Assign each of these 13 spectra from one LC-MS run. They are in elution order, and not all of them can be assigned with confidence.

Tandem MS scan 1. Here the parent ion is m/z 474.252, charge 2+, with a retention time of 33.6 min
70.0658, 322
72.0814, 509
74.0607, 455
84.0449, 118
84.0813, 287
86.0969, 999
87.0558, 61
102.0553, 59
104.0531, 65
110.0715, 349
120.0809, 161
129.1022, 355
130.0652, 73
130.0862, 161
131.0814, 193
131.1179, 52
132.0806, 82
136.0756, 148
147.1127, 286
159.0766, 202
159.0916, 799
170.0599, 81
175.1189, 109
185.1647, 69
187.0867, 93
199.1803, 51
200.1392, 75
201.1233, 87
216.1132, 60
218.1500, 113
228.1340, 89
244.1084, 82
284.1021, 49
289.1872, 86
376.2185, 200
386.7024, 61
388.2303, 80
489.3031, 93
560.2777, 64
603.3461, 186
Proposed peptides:
  TGWNLSAAK | firm
Elemental formula: C42H66N12O13
Calculated mass: 946.4872 Da
Bond coverage: 7 of 8
Matched peaks:
147.1127,y1
218.1500,y2
289.1872,y3
376.2185,y4
489.3031,y5
603.3461,y6
159.0766,b2
129.1022,y1-H2O
130.0862,y1-NH3
200.1392,y2-H2O
201.1233,y2-NH3
386.7024,y7-NH3 2+
74.0607,a1
131.0814,a2
216.1132,internal GW-CO
228.1340,internal NL
244.1084,internal GW
84.0813,imm. K-NH3
86.0969,imm. L/I
87.0558,imm. N
159.0916,imm. W

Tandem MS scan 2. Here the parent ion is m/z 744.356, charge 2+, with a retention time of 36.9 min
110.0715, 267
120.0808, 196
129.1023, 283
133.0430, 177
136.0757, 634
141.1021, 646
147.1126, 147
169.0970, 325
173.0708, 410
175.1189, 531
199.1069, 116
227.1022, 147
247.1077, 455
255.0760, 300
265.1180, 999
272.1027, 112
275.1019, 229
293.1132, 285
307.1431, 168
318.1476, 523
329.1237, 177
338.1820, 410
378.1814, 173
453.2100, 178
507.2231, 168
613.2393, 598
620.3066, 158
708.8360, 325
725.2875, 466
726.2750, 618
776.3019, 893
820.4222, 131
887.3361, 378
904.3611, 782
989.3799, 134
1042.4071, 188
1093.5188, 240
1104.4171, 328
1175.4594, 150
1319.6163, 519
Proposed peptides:
  APPESADSLIEAC[Carbamidomethyl]K | firm
Elemental formula: C62H102N16O24S
Calculated mass: 1486.6974 Da
Bond coverage: 9 of 13
Matched peaks:
147.1126,y1
307.1431,y2
378.1814,y3
507.2231,y4
620.3066,y5
820.4222,y7
1093.5188,y10
1319.6163,y12
708.8360,y13 2+
169.0970,b2
129.1023,y1-H2O
141.1021,a2
133.0430,imm. C(cam)

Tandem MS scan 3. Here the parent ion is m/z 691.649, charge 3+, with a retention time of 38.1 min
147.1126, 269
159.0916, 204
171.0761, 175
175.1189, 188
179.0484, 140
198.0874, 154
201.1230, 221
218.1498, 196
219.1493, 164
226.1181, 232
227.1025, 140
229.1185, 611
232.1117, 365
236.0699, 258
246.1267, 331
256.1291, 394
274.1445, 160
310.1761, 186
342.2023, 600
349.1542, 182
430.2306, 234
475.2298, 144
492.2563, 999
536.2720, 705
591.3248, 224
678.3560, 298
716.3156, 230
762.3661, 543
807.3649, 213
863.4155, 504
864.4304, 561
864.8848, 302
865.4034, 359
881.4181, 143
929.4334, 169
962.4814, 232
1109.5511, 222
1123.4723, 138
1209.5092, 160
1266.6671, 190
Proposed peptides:
  TDKDEGREYDWSVPYGR | good
Elemental formula: C90H129N25O32
Calculated mass: 2071.9235 Da
Bond coverage: 7 of 16
Matched peaks:
175.1189,y1
492.2563,y4
591.3248,y5
678.3560,y6
864.4304,y7
807.3649,y13 2+
864.8848,y14 2+
1209.5092,b10
475.2298,y4-NH3
159.0916,imm. W

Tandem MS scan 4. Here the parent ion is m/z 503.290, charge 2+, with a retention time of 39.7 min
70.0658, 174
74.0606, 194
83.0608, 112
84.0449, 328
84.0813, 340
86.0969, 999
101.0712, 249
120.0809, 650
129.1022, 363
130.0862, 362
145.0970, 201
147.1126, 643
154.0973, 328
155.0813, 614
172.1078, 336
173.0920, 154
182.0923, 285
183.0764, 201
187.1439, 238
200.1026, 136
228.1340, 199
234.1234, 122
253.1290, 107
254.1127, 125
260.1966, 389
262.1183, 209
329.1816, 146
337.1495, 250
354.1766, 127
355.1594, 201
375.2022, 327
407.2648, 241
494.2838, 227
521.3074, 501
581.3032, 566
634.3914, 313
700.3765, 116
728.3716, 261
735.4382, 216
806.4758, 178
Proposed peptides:
  QAATINFLK | firm
Elemental formula: C46H76N12O13
Calculated mass: 1004.5655 Da
Bond coverage: 7 of 8
Source protein: Leucine zipper protein 2 (LUZP2, A0AC11CNN8)
Matched peaks:
147.1126,y1
260.1966,y2
407.2648,y3
521.3074,y4
634.3914,y5
735.4382,y6
806.4758,y7
200.1026,b2
129.1022,y1-H2O
130.0862,y1-NH3
182.0923,b2-H2O
183.0764,b2-NH3
253.1290,b3-H2O
254.1127,b3-NH3
354.1766,b4-H2O
355.1594,b4-NH3
581.3032,b6-H2O
728.3716,b7-H2O
101.0712,a1
172.1078,a2
494.2838,precursor-H2O 2+
145.0970,internal AT-CO
155.0813,internal AT-H2O
173.0920,internal AT
228.1340,internal IN
234.1234,internal NF-CO
262.1183,internal NF
329.1816,internal TIN
375.2022,internal INF
74.0606,imm. T
84.0449,imm. Q-NH3
84.0813,imm. K-NH3
86.0969,imm. L/I
120.0809,imm. F

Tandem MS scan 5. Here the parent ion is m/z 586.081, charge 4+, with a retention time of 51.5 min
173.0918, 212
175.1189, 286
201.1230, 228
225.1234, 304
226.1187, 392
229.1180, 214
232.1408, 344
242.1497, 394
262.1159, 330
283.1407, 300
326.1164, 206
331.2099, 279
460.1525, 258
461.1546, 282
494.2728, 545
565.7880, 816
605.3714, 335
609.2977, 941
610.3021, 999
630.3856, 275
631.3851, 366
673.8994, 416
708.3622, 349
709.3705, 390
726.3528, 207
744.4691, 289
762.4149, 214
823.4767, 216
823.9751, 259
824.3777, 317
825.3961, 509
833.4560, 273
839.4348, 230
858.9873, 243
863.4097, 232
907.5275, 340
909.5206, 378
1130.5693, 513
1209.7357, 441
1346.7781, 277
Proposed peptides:
  LQGPQTAAEVHGILRPQGLLDK | good
Elemental formula: C103H173N31O31
Calculated mass: 2340.2914 Da
Bond coverage: 6 of 21
Source protein: Glycerol-3-phosphate dehydrogenase [NAD(+)] (JEQ12_018658, A0A836D0P1)
Matched peaks:
1209.7357,y11
605.3714,y11 2+
1346.7781,y12
673.8994,y12 2+
823.4767,y15 2+
858.9873,y16 2+
909.5206,y17 2+
242.1497,b2
225.1234,b2-NH3
283.1407,internal QGP
823.9751,y15 2+ iso1

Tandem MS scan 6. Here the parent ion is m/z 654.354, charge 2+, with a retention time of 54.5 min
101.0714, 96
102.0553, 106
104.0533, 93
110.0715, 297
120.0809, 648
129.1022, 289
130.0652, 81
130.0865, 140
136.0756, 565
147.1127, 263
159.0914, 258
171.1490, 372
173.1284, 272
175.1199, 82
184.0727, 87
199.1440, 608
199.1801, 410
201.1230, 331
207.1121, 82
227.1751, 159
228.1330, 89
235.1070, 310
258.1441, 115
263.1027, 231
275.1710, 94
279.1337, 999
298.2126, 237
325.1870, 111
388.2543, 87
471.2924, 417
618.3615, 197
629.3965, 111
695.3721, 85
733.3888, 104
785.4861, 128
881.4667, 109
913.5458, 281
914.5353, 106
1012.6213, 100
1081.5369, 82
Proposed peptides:
  ILNSFDFPVQK | firm
Elemental formula: C62H94N14O17
Calculated mass: 1306.6921 Da
Bond coverage: 6 of 10
Matched peaks:
147.1127,y1
275.1710,y2
471.2924,y4
618.3615,y5
733.3888,y6
1081.5369,y9
227.1751,b2
129.1022,y1-H2O
130.0865,y1-NH3
258.1441,y2-NH3
199.1801,a2
325.1870,internal PVQ
101.0714,imm. Q
120.0809,imm. F

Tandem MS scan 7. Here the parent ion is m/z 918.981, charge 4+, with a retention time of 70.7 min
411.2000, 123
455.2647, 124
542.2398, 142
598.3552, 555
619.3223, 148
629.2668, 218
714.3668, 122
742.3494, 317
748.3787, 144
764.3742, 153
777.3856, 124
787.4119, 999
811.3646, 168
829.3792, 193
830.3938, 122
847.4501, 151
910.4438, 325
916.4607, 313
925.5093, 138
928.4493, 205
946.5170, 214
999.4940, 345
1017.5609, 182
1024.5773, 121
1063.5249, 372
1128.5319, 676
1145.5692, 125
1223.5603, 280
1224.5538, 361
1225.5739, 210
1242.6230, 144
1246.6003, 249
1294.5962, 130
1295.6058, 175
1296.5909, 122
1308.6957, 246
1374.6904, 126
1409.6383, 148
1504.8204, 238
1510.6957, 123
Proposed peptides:
  TSAPPFILVGSNVQEAQDWKPVPGHAVVSQSEAVK | tentative
Matched peaks:
748.3787,y7
847.4501,y8
946.5170,y9
1017.5609,y10
1308.6957,y13
1504.8204,y15
916.4607,y26 3+
Likely co-fragmented peptide: AYHEQLSVAEITNAC[Carbamidomethyl]FEPANQMVK/3 at m/z 917.43, with y5 619.3223, b5 629.2668, b6 742.3494, y7 787.4119, b7 829.3792, b8 928.4493, b9 999.4940, y9 1063.5249, b10 1128.5319, y10 1223.5603, y11 1294.5962

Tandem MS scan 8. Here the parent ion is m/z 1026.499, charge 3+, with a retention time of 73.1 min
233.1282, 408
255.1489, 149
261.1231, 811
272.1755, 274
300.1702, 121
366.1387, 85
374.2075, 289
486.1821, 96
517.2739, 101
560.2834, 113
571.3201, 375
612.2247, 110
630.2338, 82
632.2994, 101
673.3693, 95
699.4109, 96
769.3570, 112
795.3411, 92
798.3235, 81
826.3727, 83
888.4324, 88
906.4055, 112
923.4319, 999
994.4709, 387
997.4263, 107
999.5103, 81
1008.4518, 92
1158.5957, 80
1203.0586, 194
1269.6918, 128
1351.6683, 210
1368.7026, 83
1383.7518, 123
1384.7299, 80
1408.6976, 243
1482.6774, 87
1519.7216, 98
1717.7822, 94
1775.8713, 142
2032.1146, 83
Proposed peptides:
  WLPYIPSGEDGSPAAQGPFLAPGHDQGQGK | good
Elemental formula: C139H201N37O43
Calculated mass: 3076.4679 Da
Bond coverage: 12 of 29
Matched peaks:
517.2739,y5
632.2994,y6
769.3570,y7
826.3727,y8
923.4319,y9
994.4709,y10
1351.6683,y13
1408.6976,y14
1775.8713,y18
888.4324,y18 2+
1203.0586,y25 2+
300.1702,b2
560.2834,b4
673.3693,b5
906.4055,y9-NH3
1519.7216,y15-NH3
272.1755,a2
233.1282,internal PY-CO
261.1231,internal PY
374.2075,internal LPY
486.1821,internal PSGED

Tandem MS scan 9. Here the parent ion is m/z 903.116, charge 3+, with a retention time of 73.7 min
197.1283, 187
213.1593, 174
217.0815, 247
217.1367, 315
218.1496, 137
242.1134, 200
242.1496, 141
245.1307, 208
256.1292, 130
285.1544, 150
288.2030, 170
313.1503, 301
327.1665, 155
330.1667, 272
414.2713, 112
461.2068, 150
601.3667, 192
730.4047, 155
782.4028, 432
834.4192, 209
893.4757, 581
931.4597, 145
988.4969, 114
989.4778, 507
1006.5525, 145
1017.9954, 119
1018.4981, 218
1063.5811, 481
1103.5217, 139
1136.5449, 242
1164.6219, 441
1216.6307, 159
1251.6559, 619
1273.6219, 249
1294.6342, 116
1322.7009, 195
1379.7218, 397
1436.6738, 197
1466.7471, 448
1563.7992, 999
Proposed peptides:
  LMSELVSNGVQIYHFPTDDETIAK | good
Elemental formula: C120H187N29O40S
Calculated mass: 2706.3211 Da
Bond coverage: 9 of 23
Matched peaks:
218.1496,y2
989.4778,y9
1136.5449,y10
1273.6219,y11
1436.6738,y12
1017.9954,y18 2+
245.1307,b2
461.2068,b4
931.4597,b9
414.2713,y4-H2O
330.1667,y6-NH3 2+
217.1367,a2
285.1544,internal GVQ
1018.4981,y18 2+ iso1
Likely co-fragmented peptide: AAVPSGASTGIYEALELR/2 at m/z 902.98, with b3 242.1496, y2 288.2030, y5 601.3667, y6 730.4047, y7 893.4757, y8 1006.5525, y9 1063.5811, y10 1164.6219, y11 1251.6559, y12 1322.7009, y13 1379.7218, y14 1466.7471, y15 1563.7992

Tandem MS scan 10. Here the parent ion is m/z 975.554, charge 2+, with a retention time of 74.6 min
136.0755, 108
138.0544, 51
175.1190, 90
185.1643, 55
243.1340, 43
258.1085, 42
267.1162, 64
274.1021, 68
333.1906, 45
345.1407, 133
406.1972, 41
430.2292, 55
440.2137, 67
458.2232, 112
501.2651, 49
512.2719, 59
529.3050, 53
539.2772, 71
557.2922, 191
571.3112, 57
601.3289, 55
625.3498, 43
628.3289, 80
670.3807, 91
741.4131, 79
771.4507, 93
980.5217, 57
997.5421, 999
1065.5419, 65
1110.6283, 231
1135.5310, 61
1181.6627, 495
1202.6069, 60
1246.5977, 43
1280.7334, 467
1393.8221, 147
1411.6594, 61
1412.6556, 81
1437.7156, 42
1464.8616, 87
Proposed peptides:
  LVSGEAIVAIPELNIQQR | good
Elemental formula: C86H148N24O27
Calculated mass: 1949.0946 Da
Bond coverage: 8 of 17
Matched peaks:
175.1190,y1
771.4507,y6
997.5421,y8
1110.6283,y9
1181.6627,y10
1280.7334,y11
1393.8221,y12
1464.8616,y13
557.2922,b6
670.3807,b7
980.5217,y8-NH3
539.2772,b6-H2O
185.1643,a2
243.1340,internal EL
258.1085,internal GEA
274.1021,internal SGE
345.1407,internal SGEA

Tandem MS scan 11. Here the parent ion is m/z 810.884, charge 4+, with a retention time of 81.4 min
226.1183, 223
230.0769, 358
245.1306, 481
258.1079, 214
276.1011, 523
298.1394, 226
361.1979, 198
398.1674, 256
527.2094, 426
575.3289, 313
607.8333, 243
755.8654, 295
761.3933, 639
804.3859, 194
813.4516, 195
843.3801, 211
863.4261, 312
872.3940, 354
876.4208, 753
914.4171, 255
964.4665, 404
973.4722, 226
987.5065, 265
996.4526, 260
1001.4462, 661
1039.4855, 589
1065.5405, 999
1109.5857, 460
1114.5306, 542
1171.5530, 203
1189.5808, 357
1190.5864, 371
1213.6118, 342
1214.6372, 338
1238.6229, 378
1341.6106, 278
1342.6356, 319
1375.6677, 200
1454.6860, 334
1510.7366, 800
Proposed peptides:
  VQEQVC[Carbamidomethyl]GALC[Carbamidomethyl]ALGESQPAEVLSAC[Carbamidomethyl]EEHLR | good
Elemental formula: C133H218N40O48S3
Calculated mass: 3239.5009 Da
Bond coverage: 9 of 28
Matched peaks:
843.3801,y6
914.4171,y7
1001.4462,y8
1114.5306,y9
1213.6118,y10
1342.6356,y11
1510.7366,y13
755.8654,y13 2+
863.4261,y15 2+
872.3940,b8
298.1394,internal PAE

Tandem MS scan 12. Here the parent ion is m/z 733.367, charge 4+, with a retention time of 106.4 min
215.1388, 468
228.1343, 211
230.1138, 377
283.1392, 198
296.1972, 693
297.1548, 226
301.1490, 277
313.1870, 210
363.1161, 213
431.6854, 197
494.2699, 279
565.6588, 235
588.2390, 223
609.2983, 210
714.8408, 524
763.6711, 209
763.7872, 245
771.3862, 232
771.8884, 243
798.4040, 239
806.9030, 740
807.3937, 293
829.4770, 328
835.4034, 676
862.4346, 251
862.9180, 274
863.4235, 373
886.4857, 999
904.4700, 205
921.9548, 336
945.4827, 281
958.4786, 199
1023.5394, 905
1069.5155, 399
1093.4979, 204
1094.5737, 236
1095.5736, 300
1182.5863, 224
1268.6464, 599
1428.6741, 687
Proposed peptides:
  LSLVQSVC[Carbamidomethyl]MATQAIC[Carbamidomethyl]SSAHGGSFHLLR | good
Elemental formula: C124H204N38O38S3
Calculated mass: 2929.4361 Da
Bond coverage: 8 of 26
Matched peaks:
829.4770,y7
886.4857,y8
1023.5394,y9
1094.5737,y10
1268.6464,y12
1428.6741,y13
714.8408,y13 2+
771.3862,y14 2+
806.9030,y15 2+
1093.4979,y20-H2O 2+
296.1972,b3-H2O
228.1343,internal VQ
230.1138,internal TQ
283.1392,internal ATQ-H2O
301.1490,internal ATQ
313.1870,internal QAI
363.1161,internal C[Carbamidomethyl]MA
771.8884,y14 2+ iso1
1095.5736,y10 iso1

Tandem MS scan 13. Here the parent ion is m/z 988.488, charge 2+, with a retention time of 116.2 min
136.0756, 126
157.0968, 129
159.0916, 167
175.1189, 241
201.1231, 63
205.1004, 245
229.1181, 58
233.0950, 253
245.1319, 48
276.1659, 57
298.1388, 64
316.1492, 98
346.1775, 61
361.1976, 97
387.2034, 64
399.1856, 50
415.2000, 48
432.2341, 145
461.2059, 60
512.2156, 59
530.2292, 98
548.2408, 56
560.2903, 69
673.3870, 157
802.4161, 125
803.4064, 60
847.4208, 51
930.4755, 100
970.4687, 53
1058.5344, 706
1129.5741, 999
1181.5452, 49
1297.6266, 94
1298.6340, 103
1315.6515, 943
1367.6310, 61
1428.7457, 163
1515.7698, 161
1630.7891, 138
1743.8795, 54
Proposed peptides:
  TMLDSLWAAGQELQAWR | firm
Elemental formula: C88H134N24O26S
Calculated mass: 1974.9622 Da
Bond coverage: 13 of 16
Source protein: Triokinase and FMN cyclase (TKFC, A0AC11BKL8)
Matched peaks:
175.1189,y1
361.1976,y2
432.2341,y3
560.2903,y4
802.4161,y6
930.4755,y7
1058.5344,y9
1129.5741,y10
1315.6515,y11
1428.7457,y12
1515.7698,y13
1630.7891,y14
1743.8795,y15
233.0950,b2
346.1775,b3
461.2059,b4
548.2408,b5
970.4687,y8-NH3
1298.6340,y11-NH3
530.2292,b5-H2O
205.1004,a2
201.1231,internal SL
229.1181,internal LD
245.1319,internal ML
298.1388,internal LDS-H2O
316.1492,internal LDS
387.2034,internal SLW
159.0916,imm. W

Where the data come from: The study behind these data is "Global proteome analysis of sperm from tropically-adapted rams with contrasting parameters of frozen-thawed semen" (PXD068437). Material from Ovis aries was analysed. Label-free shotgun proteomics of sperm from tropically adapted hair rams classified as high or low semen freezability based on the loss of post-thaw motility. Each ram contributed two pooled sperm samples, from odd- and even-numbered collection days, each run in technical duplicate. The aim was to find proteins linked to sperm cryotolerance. Conditions of this sample: strain: hair sheep. For digestion, trypsin was used. Instrument | Q Exactive Plus.